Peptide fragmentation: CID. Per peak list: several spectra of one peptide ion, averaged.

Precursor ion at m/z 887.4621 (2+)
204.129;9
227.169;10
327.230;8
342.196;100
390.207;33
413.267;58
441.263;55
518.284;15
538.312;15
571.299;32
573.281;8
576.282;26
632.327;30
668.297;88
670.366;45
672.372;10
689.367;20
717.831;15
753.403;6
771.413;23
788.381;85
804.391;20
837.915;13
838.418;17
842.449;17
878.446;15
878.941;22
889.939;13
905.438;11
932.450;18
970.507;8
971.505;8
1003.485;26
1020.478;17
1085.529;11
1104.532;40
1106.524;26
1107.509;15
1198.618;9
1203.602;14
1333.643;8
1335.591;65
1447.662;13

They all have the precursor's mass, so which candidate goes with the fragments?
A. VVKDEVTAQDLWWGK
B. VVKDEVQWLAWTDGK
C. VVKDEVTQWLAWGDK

The answer is A.

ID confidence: very strong
Identified fragments: 204.129 [y2], 327.230 [b3], 390.207 [y3], 571.299 [b5], 576.282 [y4], 670.366 [b6], 689.367 [y5], 753.403 [b7-H2O], 771.413 [b7], 788.381 [y13^2], 804.391 [y6], 837.915 [y14^2], 838.418 [y14^2 iso1], 842.449 [b8], 878.446 [prec-H2O^2], 878.941 [prec-NH3^2], 932.450 [y7], 970.507 [b9], 971.505 [b9 iso1], 1003.485 [y8], 1085.529 [b10], 1104.532 [y9], 1198.618 [b11], 1203.602 [y10], 1447.662 [y12]